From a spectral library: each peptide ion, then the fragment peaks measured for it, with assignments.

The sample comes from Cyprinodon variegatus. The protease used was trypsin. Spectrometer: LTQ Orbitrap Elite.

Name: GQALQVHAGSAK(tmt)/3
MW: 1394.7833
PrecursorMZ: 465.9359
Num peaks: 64
101.070 18 immonium Q
110.071 59 immonium H
141.066 11
152.034 11
157.134 10 internal AL-CO
158.093 4 a2
166.061 8
169.061 27 b2-NH3
181.108 8 internal HA-CO
183.113 4
185.129 13 internal AL
186.087 45 b2
195.077 3
200.139 9
209.104 19 internal HA
209.140 6 internal VH-CO
220.108 4
230.170 22 whole tag
237.135 11 internal VH
240.099 4 b3-NH3
242.150 20 internal LQ
248.181 4
251.247 15
253.242 78
255.248 29
255.261 18
257.124 9 b3
257.255 8
257.268 5
259.262 6
261.268 7
296.162 4
308.173 4 internal VHA
313.187 22 internal QAL
320.173 4
348.168 7
365.194 6 internal QVH
376.276 21 y1
391.232 4 y6-H2O++
405.225 3
412.256 4 internal ALQV
423.200 5
429.089 5
447.313 16 y2
505.286 3 y8-NH3++
521.318 5
534.346 18 y3
549.316 4
570.341 4 y9++
573.356 6 y4-H2O
591.367 85 y4
605.857 15 y10++
644.346 5
644.390 14 y5-H2O
662.403 100 y5
799.461 76 y6
898.527 6 y7
954.652 3
980.788 4
1016.772 4
1035.302 3
1136.161 3
1240.948 3
1383.172 3
Assignment confidence: confident, 99%